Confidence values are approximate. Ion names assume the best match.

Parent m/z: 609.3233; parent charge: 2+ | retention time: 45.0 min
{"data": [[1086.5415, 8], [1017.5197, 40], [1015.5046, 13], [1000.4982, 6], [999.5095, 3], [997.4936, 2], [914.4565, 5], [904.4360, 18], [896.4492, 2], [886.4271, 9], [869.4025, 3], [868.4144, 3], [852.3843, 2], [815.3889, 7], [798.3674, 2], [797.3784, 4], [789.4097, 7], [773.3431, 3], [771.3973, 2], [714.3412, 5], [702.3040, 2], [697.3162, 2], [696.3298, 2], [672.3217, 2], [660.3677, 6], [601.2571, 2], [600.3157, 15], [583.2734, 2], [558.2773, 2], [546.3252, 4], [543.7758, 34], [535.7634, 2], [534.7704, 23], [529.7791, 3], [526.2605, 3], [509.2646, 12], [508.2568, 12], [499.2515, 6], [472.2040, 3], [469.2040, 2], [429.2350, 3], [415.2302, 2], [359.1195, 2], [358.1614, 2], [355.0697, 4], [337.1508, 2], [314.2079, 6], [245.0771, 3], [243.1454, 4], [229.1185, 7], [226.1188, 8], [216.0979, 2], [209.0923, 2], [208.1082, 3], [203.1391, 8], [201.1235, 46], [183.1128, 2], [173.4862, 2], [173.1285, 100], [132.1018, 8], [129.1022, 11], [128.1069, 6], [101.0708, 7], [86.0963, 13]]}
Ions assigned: 132.10 y1; 203.14 y2; 546.33 y5; 660.37 y6; 789.41 y7; 904.44 y8; 1017.52 y9; 509.26 y9²⁺; 201.12 b2; 314.21 b3; 429.24 b4; 558.28 b5; 672.32 b6; 914.46 b8; 1015.50 b9; 508.26 b9²⁺; 1086.54 b10; 543.78 b10²⁺; 771.40 y7-H2O; 886.43 y8-H2O; 999.51 y9-H2O; 1000.50 y9-NH3; 183.11 b2-H2O; 896.45 b8-H2O; 997.49 b9-H2O; 499.25 b9-H2O²⁺; 534.77 b10-H2O²⁺; 173.13 a2; 600.32 parent-H2O²⁺; 216.10 int NT; 229.12 int LD; 243.15 int NK; 245.08 int DE; 358.16 int LDE; 359.12 int DEN; 415.23 int KNTA; 472.20 int LDEN; 86.10 immonium L/I
First choice: TVLDENKNTAL
Estimated probability: 0.99
Modifications: none
Precursor mass error: +1.7 ppm
Explained intensity: 83%
Bond coverage: 8 of 10
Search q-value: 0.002
From protein: Serine/threonine-protein phosphatase 6 regulatory ankyrin repeat subunit C (ANKRD52, Q8NB46)
Stretches of unproven order: T1-V2, K7-N8

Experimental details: In terms of species, the sample is from Homo sapiens. The sample: run type: fraction series; strain: SK-N-MC expressing HLA-A*02:01; material: cells; health: Ewing sarcoma; treatment: interferon gamma; dose: 100 IU/mL; time: 24 h; extract: HLA class I peptides (bb7.2 immunoprecipitation); fraction: 4. Protease: none. These are HCD spectra acquired on Orbitrap Fusion.